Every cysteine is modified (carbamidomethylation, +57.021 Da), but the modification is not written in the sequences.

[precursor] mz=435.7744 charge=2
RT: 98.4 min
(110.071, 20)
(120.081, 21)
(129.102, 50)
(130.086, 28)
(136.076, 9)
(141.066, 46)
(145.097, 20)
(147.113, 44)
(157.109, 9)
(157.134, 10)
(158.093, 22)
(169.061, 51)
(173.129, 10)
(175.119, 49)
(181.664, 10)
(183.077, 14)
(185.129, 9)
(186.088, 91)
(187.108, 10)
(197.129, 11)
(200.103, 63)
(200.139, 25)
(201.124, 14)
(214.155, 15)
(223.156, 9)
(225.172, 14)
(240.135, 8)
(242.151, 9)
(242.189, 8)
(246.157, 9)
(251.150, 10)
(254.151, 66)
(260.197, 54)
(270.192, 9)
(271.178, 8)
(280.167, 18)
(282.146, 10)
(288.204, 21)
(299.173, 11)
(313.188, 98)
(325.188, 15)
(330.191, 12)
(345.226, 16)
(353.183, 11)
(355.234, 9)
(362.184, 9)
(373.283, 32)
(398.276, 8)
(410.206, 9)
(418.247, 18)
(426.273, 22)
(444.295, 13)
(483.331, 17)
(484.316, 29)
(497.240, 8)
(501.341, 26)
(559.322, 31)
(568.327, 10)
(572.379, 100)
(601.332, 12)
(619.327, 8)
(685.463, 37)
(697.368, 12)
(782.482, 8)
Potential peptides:
1. ANIAQILK, probability 99%
PTMs: none | Chemical formula: C39H71N11O11 | Precursor error: +0.9 ppm | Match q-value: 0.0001 | From protein: Small ribosomal subunit protein uS8 (rpsH, P9WH27) | Protein positions: 34-41 | Organism: Mycobacterium tuberculosis | Measured neutral mass: 869.534 Da | Order not fixed by the main ion series: A1-N2
Ion assignments:
129.102: y1-H2O
130.086: y1-NH3
147.113: y1
158.093: a2
169.061: b2-NH3
186.088: b2
242.189: y2-H2O
260.197: y2
271.178: a3
282.146: b3-NH3
299.173: b3
313.188: internal IAQ
353.183: b4-NH3
355.234: internal QIL
373.283: y3
426.273: internal IAQI
483.331: y4-H2O
484.316: y4-NH3
501.341: y4
572.379: y5
685.463: y6
782.482: y7-NH3

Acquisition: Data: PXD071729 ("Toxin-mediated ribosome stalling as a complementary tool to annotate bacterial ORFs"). The sample comes from Mycobacterium tuberculosis H37Rv. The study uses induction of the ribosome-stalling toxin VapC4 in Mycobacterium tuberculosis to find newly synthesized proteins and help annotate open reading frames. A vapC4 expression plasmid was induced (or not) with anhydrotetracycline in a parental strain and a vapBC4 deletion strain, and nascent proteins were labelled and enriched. Digestion of the proteins employed trypsin. Instrument: Orbitrap Eclipse.